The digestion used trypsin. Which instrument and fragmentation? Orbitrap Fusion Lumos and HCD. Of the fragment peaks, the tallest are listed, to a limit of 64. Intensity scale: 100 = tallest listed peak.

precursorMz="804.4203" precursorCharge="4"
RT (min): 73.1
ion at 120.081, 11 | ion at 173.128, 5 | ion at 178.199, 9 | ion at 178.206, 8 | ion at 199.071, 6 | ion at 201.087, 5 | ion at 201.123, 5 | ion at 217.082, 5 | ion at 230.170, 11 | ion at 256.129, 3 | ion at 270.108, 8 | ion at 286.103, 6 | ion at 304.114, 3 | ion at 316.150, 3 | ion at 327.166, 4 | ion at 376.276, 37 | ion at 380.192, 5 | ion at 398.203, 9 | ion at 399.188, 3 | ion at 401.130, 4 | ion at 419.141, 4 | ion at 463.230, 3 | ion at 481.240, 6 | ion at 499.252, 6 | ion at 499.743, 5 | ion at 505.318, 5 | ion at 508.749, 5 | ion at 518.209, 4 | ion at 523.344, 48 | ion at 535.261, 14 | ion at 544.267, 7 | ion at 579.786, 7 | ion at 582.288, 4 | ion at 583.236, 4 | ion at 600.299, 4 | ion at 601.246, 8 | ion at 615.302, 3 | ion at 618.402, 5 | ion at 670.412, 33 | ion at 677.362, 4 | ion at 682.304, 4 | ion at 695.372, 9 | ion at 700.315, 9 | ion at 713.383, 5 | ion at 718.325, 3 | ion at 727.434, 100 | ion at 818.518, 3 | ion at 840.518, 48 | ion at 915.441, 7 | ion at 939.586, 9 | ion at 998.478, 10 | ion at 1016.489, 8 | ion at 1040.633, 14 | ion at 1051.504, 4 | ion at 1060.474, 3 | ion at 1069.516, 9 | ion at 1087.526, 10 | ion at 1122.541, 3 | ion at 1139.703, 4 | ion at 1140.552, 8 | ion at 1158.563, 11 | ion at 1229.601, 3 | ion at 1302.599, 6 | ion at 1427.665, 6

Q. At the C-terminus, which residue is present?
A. It is lysine (K).

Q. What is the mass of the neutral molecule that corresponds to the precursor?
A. Applying (m/z − 1.00728) × 4 yields 3213.652 Da.

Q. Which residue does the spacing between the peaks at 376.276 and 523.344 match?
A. The spacing of 147.068 matches phenylalanine (F), whose residue mass is 147.068.

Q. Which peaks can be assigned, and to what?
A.
376.276 y1 +K[TMT6plex]
523.344 y2 +F
670.412 y3 +F
727.434 y4 +G
840.518 y5 +I
939.586 y6 +V
1040.633 y7 +T
1139.703 y8 +V
256.129 b3 +TGP
327.166 b4 +A
398.203 b5 +A
499.252 b6 +T
600.299 b7 +T
713.383 b8 +L
915.441 b10 +SD
1016.489 b11 +T
1087.526 b12 +A
1158.563 b13 +A
1229.601 b14 +A
380.192 b5-H2O
481.240 b6-H2O
582.288 b7-H2O
695.372 b8-H2O
998.478 b11-H2O
1069.516 b12-H2O
1140.552 b13-H2O
1427.665 b16-H2O
173.128 int(LS-CO)
199.071 int(DT-H2O)
201.087 int(AE)
201.123 int(LS)
217.082 int(DT)
286.103 int(SDT-H2O)
304.114 int(SDT)
316.150 int(LSD)
419.141 int(DSSE)
120.081 immonium F
230.170 intact tag

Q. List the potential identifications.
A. TGPAATTLSDTAAAESLVDSSEVTVIGFFK[TMT6plex] [0.99]

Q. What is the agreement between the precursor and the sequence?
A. By calculation the m/z is 804.4197, which means an error of +0.8 ppm.

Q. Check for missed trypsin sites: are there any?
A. None.

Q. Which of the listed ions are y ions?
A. y1, y2, y3, y4, y5, y6, y7 and y8.

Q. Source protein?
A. Protein disulfide-isomerase (P4hb, P09103), residues 135 to 164.